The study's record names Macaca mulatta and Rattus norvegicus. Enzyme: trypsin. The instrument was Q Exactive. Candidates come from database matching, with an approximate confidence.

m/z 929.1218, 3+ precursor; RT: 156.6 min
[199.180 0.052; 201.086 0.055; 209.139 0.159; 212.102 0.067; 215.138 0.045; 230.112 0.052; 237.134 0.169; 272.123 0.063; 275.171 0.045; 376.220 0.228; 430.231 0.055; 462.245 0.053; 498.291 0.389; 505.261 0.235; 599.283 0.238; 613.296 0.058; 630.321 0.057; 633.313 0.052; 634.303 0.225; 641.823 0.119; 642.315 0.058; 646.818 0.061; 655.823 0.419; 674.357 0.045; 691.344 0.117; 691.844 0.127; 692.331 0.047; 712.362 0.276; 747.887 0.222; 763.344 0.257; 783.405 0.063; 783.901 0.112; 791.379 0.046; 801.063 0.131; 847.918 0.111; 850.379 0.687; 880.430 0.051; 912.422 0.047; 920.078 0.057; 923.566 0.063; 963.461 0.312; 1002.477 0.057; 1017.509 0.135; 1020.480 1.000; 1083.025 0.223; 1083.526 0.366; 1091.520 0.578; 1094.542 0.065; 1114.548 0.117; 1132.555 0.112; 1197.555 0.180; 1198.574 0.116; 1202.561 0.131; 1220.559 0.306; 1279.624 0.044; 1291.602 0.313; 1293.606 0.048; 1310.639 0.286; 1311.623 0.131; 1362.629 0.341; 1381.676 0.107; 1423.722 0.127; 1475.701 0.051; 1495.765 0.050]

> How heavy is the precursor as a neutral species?
The expression (m/z − 1.00728) × 3 evaluates to 2784.344 Da.

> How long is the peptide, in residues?
Its length is 26 residues.

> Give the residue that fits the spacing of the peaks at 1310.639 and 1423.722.
Difference 113.083, in line with leucine or isoleucine (L/I) (residue mass 113.084).

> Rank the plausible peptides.
VDKHPDSTTLCLIAAEAGLSEEETQK
How sure: very high, 99%

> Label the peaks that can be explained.
| m/z | ion |
|---|---|
| 275.17 | y2 +QK |
| 376.22 | y3 +T |
| 505.26 | y4 +E |
| 634.30 | y5 +E |
| 763.34 | y6 +E |
| 850.38 | y7 +S |
| 963.46 | y8 +L |
| 1020.48 | y9 +G |
| 1091.52 | y10 +A |
| 1220.56 | y11 +E |
| 1291.60 | y12 +A |
| 1362.63 | y13 +A |
| 1475.70 | y14 +I |
| 692.33 | b6 |
| 880.43 | b8 +ST |
| 1094.54 | b10 +TL |
| 1197.56 | b11 +C |
| 599.28 | b11^2+ |
| 1310.64 | b12 +L |
| 655.82 | b12^2+ |
| 1423.72 | b13 +I |
| 712.36 | b13^2+ |
| 747.89 | b14^2+ +A |
| 783.41 | b15^2+ +A |
| 847.92 | b16^2+ +E |
| 1002.48 | y9-H2O |
| 1202.56 | y11-H2O |
| 462.25 | b4-H2O |
| 1293.61 | b12-NH3 |
| 646.82 | b12-H2O^2+ |
| 1132.56 | b22-NH3^2+ |
| 1311.62 | b25-NH3^2+ |
| 201.09 | internal-AE |
| 212.10 | internal-TQ-H2O |
| 215.14 | internal-TL |
| 230.11 | internal-TQ |
| 272.12 | internal-AAE |
| 783.90 | b15^2+ isotope |

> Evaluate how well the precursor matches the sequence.
The m/z calculates to 929.1235, so the error is -1.9 ppm.

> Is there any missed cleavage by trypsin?
After K3; 1 in total.

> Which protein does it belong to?
Homeodomain-only protein (HOPX, F7EU22, Macaca mulatta), residues 24 to 49.

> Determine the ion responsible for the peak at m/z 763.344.
For m/z 763.344, the assignment is y6: the last 6 residues (EEETQK), charge 1+.